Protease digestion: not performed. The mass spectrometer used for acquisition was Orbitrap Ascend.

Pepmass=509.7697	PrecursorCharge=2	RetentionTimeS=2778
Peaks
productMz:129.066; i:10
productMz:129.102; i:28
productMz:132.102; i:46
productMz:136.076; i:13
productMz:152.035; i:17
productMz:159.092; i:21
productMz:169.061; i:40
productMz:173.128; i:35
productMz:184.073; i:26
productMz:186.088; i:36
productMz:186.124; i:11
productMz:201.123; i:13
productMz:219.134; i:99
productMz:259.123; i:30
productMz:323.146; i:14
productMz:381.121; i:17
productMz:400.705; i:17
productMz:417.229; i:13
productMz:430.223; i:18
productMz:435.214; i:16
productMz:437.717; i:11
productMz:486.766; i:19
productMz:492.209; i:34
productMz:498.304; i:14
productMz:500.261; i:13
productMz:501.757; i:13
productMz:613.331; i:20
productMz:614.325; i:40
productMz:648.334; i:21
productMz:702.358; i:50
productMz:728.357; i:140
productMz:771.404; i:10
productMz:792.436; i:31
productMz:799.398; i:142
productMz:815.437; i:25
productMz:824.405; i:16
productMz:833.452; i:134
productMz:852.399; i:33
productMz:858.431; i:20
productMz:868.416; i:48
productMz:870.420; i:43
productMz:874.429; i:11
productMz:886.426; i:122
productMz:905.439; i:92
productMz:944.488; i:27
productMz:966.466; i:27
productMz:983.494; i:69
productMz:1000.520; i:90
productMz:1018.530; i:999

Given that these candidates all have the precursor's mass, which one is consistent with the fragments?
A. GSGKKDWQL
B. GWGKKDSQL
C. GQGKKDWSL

Option C. Compare the matched b and y ions: 1 for A, 1 for B and 8 for C.

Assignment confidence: 99%
Peak annotations: precursor 1018.530 | y7 833.452 | y2 219.134 | y1 132.102 | b2-17 169.061 | b6 614.325 | b2 186.088 | y8-17 944.488 | y7-18 815.437 | y5 648.334 | W immonium 159.092 | b7^2 400.705 | b8-18^2 435.214 | y7^2 417.229 | y2-18 201.123